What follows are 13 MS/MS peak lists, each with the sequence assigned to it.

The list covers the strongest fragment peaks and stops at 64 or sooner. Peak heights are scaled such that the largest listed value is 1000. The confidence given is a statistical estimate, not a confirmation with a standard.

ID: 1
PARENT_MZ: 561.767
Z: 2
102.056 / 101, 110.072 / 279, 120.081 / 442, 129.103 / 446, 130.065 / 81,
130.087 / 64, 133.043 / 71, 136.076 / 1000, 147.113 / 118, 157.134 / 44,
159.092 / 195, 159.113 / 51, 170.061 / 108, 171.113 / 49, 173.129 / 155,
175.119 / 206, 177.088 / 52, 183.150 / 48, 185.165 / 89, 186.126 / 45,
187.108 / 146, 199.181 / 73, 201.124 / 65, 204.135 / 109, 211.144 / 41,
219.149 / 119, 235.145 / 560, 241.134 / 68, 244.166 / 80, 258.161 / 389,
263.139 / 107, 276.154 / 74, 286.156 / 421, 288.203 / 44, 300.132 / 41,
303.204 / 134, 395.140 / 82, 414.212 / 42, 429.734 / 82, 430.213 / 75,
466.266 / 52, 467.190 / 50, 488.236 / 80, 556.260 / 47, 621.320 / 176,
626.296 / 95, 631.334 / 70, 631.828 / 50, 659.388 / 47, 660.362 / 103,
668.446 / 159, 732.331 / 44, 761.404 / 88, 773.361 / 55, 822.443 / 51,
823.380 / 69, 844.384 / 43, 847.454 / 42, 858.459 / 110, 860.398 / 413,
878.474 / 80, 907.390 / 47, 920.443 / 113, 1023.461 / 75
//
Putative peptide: VYSFC[Carbamidomethyl]YVGK
Probability: 99%
Alternatives: -
Source protein: Protein kinase, putative (Tb10.70.3410, Q38BL0)
Residues whose order the peaks leave open: none
Assignments: immonium F (120.081), y1-H2O+ (129.103), y1-NH3+ (130.087), immonium C(cam) (133.043), immonium Y (136.076), y1+ (147.113), y2-H2O+ (186.126), y2-NH3+ (187.108), y2+ (204.135), a2+ (235.145), b2+ (263.139), y3+ (303.204), internal SFC[Carbamidomethyl] (395.140), y4+ (466.266), y5+ (626.296), y6+ (773.361), y7+ (860.398), y8+ (1023.461)

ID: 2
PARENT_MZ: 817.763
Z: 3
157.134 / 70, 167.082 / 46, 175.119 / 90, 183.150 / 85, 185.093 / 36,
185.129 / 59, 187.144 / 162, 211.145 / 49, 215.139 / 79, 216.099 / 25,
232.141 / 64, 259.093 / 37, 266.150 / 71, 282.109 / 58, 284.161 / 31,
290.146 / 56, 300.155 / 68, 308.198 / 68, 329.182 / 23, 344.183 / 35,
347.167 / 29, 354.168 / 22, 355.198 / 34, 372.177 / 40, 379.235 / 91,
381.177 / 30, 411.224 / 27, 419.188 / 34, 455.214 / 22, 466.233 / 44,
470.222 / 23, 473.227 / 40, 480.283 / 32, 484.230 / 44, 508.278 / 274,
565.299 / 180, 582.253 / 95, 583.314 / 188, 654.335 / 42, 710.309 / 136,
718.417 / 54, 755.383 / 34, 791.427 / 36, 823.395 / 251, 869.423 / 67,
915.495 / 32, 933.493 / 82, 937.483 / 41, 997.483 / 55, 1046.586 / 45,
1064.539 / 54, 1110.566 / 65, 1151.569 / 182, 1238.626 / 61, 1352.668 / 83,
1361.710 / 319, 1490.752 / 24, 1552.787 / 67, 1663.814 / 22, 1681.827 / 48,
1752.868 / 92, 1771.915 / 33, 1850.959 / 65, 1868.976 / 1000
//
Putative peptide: ALDPSVPPIAEPISQLLQYEDR
Probability: 99%
Alternatives: -
Residues whose order the peaks leave open: A1-L2, P4-V6, P8-A10, P12-I13, Q15-L16
Assignments: a2+ (157.134), internal PS-H2O (167.082), y1+ (175.119), internal PI-CO (183.150), internal PS (185.093), b2+ (185.129), internal PI (211.145), internal SQ (216.099), internal PSV-H2O (266.150), internal PSV (284.161), y2+ (290.146), b3+ (300.155), internal PPI (308.198), internal ISQ (329.182), internal PPIA (379.235), internal PIAE (411.224), y3+ (419.188), b5-H2O+ (466.233), internal PPIAE (508.278), b6-H2O+ (565.299), y4+ (582.253), b6+ (583.314), y5+ (710.309), y6+ (823.395), y8+ (1064.539), y9+ (1151.569), y11+ (1361.710), y12+ (1490.752), y15+ (1771.915), y16-H2O+ (1850.959), y16+ (1868.976)

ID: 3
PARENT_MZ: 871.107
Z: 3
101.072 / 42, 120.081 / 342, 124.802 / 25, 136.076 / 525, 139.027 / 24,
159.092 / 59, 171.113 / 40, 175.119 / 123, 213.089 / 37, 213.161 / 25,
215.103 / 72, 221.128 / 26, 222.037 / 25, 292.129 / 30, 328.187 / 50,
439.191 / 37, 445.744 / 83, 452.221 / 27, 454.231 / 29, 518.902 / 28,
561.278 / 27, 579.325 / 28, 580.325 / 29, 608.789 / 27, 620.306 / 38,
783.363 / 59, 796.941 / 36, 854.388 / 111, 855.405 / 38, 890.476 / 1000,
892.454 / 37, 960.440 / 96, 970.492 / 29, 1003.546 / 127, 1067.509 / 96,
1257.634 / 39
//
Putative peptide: VAMEELADTPLFYQLPDVASFVR
Probability: 90%
Alternatives: -
Source protein: tRNA (guanine(26)-N(2))-dimethyltransferase (Tb11.02.1390, Q386C5)
Residues whose order the peaks leave open: V1-A2, M3-T9, P10-L15, P16-V18, A19-V22
Assignments: immonium Q (101.072), immonium F (120.081), immonium Y (136.076), b2+ (171.113), y1+ (175.119), internal PD (213.089), internal DV (215.103), internal YQ (292.129), y8++ (445.744), internal QLPD (454.231), y5+ (579.325), y8+ (890.476), b9+ (960.440)

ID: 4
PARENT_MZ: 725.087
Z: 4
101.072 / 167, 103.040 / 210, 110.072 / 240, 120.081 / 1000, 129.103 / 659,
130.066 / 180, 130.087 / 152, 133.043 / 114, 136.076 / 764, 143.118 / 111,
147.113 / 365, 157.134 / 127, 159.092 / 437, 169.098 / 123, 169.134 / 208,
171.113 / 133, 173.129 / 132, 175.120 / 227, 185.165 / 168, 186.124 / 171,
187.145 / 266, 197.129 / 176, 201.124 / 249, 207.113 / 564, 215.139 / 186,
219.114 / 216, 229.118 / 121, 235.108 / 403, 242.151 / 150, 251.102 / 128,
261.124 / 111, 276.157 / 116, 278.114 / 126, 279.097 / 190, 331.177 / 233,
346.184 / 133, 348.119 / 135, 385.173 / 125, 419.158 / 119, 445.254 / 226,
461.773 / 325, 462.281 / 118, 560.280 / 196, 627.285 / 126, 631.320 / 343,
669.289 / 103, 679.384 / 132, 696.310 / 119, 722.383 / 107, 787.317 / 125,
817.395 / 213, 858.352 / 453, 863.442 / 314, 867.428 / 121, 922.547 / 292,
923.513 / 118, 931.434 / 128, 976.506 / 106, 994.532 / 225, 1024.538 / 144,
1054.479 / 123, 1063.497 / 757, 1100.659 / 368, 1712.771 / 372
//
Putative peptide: VHNEFC[Carbamidomethyl]AITLSFDDGKPEDEGLFEK
Probability: 90%
Alternatives: -
Residues whose order the peaks leave open: V1-F5, I8-L10, S11-K16, P17-D19, E20-F23
Assignments: immonium H (110.072), immonium F (120.081), y1-H2O+ (129.103), y2-NH3++ (130.066), y1-NH3+ (130.087), immonium C(cam) (133.043), y1+ (147.113), y2+ (276.157), b5+ (627.285), y6+ (722.383), b6+ (787.317), b7+ (858.352), b9-H2O+ (1054.479), y9+ (1063.497), y15+ (1712.771)

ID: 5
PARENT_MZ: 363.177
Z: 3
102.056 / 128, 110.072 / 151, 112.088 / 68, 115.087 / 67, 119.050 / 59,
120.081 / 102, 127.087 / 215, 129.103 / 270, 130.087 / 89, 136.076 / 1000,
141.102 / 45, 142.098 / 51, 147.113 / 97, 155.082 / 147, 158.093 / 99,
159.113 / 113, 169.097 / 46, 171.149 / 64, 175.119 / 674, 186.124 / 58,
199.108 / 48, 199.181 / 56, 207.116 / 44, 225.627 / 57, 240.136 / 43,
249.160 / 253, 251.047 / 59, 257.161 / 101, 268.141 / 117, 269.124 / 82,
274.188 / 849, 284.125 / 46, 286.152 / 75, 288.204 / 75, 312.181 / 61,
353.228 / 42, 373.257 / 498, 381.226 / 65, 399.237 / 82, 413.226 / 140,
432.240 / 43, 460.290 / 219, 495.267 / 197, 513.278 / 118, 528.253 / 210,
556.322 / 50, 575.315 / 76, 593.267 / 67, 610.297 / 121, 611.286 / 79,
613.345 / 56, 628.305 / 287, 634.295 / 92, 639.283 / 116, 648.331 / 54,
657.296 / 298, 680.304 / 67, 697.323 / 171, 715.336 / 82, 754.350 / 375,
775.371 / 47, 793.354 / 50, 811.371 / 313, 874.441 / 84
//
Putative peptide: YLGPEDTHR
Probability: 99%
Alternatives: -
Source protein: Flagellar C1a complex subunit C1a-32 (Tb10.70.1600, Q38B61)
Residues whose order the peaks leave open: Y1-L2
Assignments: immonium E (102.056), immonium H (110.072), immonium R-NH3 (112.088), immonium Y (136.076), y1-NH3+ (158.093), y1+ (175.119), y3++ (207.116), a2+ (249.160), internal GPE (284.125), y2+ (312.181), y3+ (413.226), y4+ (528.253), y5-H2O+ (639.283), y5+ (657.296), y6+ (754.350), y7-H2O+ (793.354), y7+ (811.371)

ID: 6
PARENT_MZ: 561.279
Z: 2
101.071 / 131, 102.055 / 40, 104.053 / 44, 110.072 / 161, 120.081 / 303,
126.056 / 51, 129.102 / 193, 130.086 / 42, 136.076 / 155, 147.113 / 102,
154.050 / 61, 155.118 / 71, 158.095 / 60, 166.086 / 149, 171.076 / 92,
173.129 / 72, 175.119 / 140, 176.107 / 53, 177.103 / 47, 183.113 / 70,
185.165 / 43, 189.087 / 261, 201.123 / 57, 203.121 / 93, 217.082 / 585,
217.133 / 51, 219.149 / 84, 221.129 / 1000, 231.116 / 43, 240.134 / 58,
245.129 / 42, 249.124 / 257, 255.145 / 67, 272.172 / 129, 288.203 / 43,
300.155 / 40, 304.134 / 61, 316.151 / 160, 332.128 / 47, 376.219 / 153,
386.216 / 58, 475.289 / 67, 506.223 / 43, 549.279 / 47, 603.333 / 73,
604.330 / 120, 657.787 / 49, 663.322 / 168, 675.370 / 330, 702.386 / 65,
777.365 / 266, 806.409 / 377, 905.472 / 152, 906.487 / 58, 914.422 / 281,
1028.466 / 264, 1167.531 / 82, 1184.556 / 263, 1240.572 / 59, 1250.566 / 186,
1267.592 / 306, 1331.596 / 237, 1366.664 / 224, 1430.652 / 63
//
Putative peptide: SEVMAEVTQK
Probability: 99%
Alternatives: -
Source protein: mannose-1-phosphate guanylyltransferase (Tb08.26N11.540, Q581X7)
Residues whose order the peaks leave open: S1-E2, T8-Q9
Assignments: immonium Q (101.071), immonium E (102.055), immonium M (104.053), y1-H2O+ (129.102), y1-NH3+ (130.086), y1+ (147.113), a2+ (189.087), b2+ (217.082), internal AEV (300.155), b3+ (316.151), internal MAE (332.128), y3+ (376.219), y4+ (475.289), y5+ (604.330), y6+ (675.370), y7+ (806.409), y8+ (905.472)

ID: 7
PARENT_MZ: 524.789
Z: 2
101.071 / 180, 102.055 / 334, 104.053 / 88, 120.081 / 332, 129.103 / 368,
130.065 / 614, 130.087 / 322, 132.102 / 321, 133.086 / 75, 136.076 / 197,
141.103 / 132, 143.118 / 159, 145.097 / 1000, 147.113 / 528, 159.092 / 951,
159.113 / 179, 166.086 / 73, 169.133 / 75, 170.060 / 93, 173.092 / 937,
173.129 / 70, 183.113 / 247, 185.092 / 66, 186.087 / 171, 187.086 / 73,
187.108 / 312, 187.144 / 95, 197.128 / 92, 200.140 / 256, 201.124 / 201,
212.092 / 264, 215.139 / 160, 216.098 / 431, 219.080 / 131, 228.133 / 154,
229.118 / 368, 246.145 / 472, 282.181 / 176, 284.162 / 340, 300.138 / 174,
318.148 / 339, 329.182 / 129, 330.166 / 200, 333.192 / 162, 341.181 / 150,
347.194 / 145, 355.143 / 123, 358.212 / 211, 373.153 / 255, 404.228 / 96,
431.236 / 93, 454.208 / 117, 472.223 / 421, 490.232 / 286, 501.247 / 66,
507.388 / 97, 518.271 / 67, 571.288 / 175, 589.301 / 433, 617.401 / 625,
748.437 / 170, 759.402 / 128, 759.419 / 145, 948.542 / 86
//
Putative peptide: TAVSMVLTNI
Probability: 99%
Alternatives: -
Source protein: propanoyl-CoA C-acyltransferase (Tb08.26A17.500, Q57XD5)
Residues whose order the peaks leave open: T1-A2, V3-M5
Assignments: immonium M (104.053), y1+ (132.102), a2+ (145.097), b2+ (173.092), y2-H2O+ (228.133), y2-NH3+ (229.118), y2+ (246.145), internal VSM-H2O (300.138), internal VSM (318.148), y3-H2O+ (329.182), y3-NH3+ (330.166), b4-H2O+ (341.181), y3+ (347.194), internal SMVL (431.236), b5-H2O+ (472.223), b5+ (490.232), b6-H2O+ (571.288), b6+ (589.301), y7-H2O+ (759.402)

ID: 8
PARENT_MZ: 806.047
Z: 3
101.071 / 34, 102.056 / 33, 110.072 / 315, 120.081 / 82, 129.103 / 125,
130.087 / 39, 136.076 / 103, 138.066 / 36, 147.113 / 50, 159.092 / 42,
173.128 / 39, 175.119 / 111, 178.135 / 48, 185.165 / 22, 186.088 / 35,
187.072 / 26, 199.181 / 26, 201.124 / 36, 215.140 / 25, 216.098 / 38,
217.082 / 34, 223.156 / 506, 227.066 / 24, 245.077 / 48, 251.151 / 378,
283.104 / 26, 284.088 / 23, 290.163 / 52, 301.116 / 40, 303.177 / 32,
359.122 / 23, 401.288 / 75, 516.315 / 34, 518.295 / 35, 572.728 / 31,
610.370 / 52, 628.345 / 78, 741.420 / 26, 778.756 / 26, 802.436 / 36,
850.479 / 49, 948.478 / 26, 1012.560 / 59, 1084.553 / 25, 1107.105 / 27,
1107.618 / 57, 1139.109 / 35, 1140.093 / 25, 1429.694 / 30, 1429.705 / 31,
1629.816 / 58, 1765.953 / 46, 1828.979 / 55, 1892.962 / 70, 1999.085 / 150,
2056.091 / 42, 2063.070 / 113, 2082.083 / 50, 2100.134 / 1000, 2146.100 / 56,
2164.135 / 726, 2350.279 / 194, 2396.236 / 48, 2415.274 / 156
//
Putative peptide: EDGQDEITVDTNSPIFHGLSNK
Probability: 90%
Alternatives: -
Source protein: GMP synthase (glutamine-hydrolyzing) (Tb07.43M14.550, Q57V01)
Residues whose order the peaks leave open: E1-D2, G3-I7, T8-V9, D10-S13, P14-H17, G18-N21
Assignments: immonium Q (101.071), a1+ (102.056), immonium H (110.072), immonium F (120.081), y1-H2O+ (129.103), y1-NH3+ (130.087), y1+ (147.113), a2+ (217.082), b2-H2O+ (227.066), b2+ (245.077), b3-H2O+ (284.088), y5+ (518.295), y9+ (1012.560), y13+ (1429.705), y15+ (1629.816)

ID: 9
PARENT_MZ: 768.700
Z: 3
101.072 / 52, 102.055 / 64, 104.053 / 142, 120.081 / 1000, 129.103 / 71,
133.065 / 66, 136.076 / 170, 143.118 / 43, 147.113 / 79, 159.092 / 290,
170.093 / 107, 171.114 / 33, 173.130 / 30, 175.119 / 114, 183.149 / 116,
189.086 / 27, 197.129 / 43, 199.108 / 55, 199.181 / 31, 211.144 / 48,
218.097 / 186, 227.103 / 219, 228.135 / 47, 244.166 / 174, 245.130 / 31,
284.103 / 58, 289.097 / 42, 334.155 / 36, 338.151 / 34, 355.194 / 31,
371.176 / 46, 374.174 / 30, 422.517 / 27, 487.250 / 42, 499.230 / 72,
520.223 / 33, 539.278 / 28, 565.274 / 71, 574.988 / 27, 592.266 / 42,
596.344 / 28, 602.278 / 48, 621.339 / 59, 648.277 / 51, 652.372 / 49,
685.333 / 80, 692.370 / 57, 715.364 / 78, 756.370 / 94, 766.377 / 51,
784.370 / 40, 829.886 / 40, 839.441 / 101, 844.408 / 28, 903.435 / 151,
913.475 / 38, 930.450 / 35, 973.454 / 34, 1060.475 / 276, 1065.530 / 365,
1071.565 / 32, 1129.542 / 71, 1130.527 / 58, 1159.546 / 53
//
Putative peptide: NMPVDNLLMFPEFATYVM[Oxidation]R
Probability: 90%
Alternatives: -
Source protein: ribose-phosphate diphosphokinase (Tb11.02.0530, Q386K8)
Residues whose order the peaks leave open: N1-L7, L8-F10, P11-E12, T15-M18
Assignments: immonium E (102.055), immonium M (104.053), immonium F (120.081), immonium Y (136.076), y1+ (175.119), a2+ (218.097), internal FPE (374.174), y9++ (565.274), y5-CH4SO+ (621.339), y5+ (685.333), y6-CH4SO+ (692.370), y6+ (756.370), b7+ (784.370), y7-CH4SO+ (839.441), y7+ (903.435), y9+ (1129.542)

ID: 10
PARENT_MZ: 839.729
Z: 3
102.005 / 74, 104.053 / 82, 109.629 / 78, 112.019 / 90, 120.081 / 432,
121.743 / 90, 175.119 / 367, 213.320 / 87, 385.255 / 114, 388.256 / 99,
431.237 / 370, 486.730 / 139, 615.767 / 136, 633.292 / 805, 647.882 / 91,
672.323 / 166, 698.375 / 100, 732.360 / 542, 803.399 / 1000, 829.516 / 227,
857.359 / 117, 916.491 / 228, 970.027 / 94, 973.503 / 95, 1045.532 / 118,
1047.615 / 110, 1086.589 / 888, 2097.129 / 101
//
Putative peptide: [Acetyl]-ADGKAENELMEIEEIAVSDGGAAR
Probability: 90%
Alternatives: -
Source protein: Ran-binding protein 1, putative (Tb11.02.0870, Q386H3)
Residues whose order the peaks leave open: A1-E8, L9-E11, S18-D19, G20-A23
Assignments: immonium M (104.053), y1+ (175.119), y5+ (431.237), b11++ (615.767), y7+ (633.292), b12++ (672.323), y8+ (732.360), y9+ (803.399), b8+ (857.359), y10+ (916.491), y11+ (1045.532)

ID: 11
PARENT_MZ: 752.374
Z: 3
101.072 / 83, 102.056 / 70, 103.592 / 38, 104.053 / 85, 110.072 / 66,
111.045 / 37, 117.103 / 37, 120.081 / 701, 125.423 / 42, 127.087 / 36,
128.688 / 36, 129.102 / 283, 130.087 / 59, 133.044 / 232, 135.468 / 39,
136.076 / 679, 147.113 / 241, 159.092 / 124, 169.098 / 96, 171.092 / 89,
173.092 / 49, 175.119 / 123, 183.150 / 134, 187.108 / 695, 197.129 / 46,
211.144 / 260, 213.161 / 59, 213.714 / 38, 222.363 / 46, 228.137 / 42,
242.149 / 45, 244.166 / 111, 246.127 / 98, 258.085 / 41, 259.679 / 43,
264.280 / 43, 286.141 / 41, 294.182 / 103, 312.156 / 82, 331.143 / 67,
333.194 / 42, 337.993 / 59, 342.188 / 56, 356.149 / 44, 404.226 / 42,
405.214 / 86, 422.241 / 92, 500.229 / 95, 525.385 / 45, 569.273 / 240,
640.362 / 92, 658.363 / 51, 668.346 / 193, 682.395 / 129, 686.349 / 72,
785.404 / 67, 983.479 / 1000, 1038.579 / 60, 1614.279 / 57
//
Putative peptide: DVPLMSGTVVC[Carbamidomethyl]IGDEFLQFK
Probability: 90%
Alternatives: -
Source protein: Kinesin, putative (Tb11.02.0090, Q386R1)
Residues whose order the peaks leave open: D1-P3, L4-I12, G13-E15, F16-L17
Assignments: immonium Q (101.072), immonium E (102.056), immonium M (104.053), immonium F (120.081), y1-H2O+ (129.102), y1-NH3+ (130.087), immonium C(cam) (133.044), y1+ (147.113), internal PL-CO (183.150), a2+ (187.108), internal VP (197.129), internal PL (211.144), internal LQ (242.149), internal IGD (286.141), y2+ (294.182), b3+ (312.156), internal C[Carbamidomethyl]IG (331.143), internal PLM (342.188), y3-NH3+ (405.214), y3+ (422.241), y5+ (682.395), y8+ (983.479)

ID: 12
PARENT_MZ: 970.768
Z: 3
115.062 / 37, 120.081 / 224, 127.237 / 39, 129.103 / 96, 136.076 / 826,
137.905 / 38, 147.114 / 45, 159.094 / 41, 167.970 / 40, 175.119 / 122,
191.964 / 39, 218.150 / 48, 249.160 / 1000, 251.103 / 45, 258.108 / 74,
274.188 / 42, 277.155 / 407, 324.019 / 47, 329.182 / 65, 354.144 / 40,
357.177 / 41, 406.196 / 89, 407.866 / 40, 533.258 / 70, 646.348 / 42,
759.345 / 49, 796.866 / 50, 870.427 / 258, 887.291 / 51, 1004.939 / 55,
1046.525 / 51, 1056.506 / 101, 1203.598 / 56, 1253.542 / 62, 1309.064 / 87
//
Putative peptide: YLENGADAAVADEMEQFWSHLADEAK
Probability: 90%
Alternatives: -
Source protein: Aminopeptidase (Tb11.02.1070, Q386F5)
Residues whose order the peaks leave open: Y1-L2, N4-Q16, S19-H20, A22-E24
Assignments: immonium F (120.081), y1-H2O+ (129.103), immonium Y (136.076), y1+ (147.114), immonium W (159.094), y2+ (218.150), a2+ (249.160), internal EQ (258.108), b2+ (277.155), y3-H2O+ (329.182), internal LEN (357.177), b3+ (406.196), y5+ (533.258), y6+ (646.348), y8+ (870.427), y9+ (1056.506), y10+ (1203.598), y24-NH3++ (1309.064)

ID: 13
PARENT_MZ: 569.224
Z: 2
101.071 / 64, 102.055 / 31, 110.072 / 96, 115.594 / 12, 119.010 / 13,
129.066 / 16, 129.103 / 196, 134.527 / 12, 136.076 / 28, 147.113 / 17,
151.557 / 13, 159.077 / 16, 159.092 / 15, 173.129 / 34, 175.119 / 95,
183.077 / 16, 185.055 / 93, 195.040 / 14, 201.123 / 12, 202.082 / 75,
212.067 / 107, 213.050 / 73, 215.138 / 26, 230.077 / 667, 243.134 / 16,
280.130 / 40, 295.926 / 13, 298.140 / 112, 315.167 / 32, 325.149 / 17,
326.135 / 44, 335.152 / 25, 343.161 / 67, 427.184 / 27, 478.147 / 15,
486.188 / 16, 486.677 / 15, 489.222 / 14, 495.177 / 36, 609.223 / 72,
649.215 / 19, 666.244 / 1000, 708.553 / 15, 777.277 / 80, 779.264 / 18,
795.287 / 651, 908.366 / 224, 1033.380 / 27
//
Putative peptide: DNLEGNC[Carbamidomethyl]C[Carbamidomethyl]R
Probability: 99%
Alternatives: -
Source protein: Flagellum targeting protein kharon1 (Tb10.6k15.1500, Q38A80)
Residues whose order the peaks leave open: D1-N2
Assignments: immonium E (102.055), y1+ (175.119), a2+ (202.082), b2-H2O+ (212.067), b2-NH3+ (213.050), internal LE-CO (215.138), b2+ (230.077), internal LE (243.134), a3+ (315.167), b3-H2O+ (325.149), b3-NH3+ (326.135), y2+ (335.152), b3+ (343.161), y3+ (495.177), y4+ (609.223), y5-NH3+ (649.215), y5+ (666.244), y6-H2O+ (777.277), y6+ (795.287), y7+ (908.366)

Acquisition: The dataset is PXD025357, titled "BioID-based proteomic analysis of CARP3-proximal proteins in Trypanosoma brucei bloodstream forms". The sample is from Trypanosoma brucei. enzyme=trypsin. Spectrometer: Q Exactive. Multiply charged fragments may be listed at their singly charged m/z, since the data were charge-deconvoluted.